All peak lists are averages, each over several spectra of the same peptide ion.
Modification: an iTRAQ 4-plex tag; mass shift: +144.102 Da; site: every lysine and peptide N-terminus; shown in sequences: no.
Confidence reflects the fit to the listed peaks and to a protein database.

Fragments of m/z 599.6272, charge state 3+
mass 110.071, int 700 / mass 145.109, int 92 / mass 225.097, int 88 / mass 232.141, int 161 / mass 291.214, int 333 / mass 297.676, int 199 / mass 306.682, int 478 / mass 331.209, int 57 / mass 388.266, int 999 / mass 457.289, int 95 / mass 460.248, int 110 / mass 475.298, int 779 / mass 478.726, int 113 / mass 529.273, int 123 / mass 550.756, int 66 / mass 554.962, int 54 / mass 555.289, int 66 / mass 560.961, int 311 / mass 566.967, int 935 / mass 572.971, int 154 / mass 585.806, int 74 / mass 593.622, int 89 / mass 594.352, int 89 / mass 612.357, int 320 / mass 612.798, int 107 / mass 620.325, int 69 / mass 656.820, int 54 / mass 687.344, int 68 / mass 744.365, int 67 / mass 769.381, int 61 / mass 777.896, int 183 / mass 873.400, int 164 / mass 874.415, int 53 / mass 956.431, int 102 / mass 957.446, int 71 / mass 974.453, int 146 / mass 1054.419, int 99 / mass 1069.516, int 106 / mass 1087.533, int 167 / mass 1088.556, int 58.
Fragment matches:
m/z 110.07: immonium H
m/z 145.11: whole tag
m/z 225.10: internal HS
m/z 232.14: b1
m/z 291.21: y1
m/z 297.68: y4-18^2+
m/z 306.68: y4^2+
m/z 331.21: b2
m/z 388.27: y2
m/z 457.29: y3-18
m/z 460.25: b3
m/z 475.30: y3
m/z 529.27: b4-98
m/z 566.97: prec-98^3+
m/z 593.62: prec-18^3+
m/z 594.35: y4-18
m/z 612.36: y4
m/z 612.80: b11-98^2+
m/z 620.33: y11-98^2+
m/z 687.34: b6-98
m/z 744.37: b7-98
m/z 873.40: b8-98
m/z 874.42: b8-98 isotope
m/z 974.45: b9-98
m/z 1054.42: b9-18
m/z 1087.53: b10-98
Proposed peptides:
#1 SVES[Phospho]ASGETLHSPK - moderate
#2 SVESAS[Phospho]GETLHSPK - very weak
Same sequence; the site is what is uncertain.
Protein match: Alpha-2-HS-glycoprotein (Ahsg, P29699)
Taxon: Mus musculus

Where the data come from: Taxonomy: Mus musculus. Note that fragmentation was by HCD.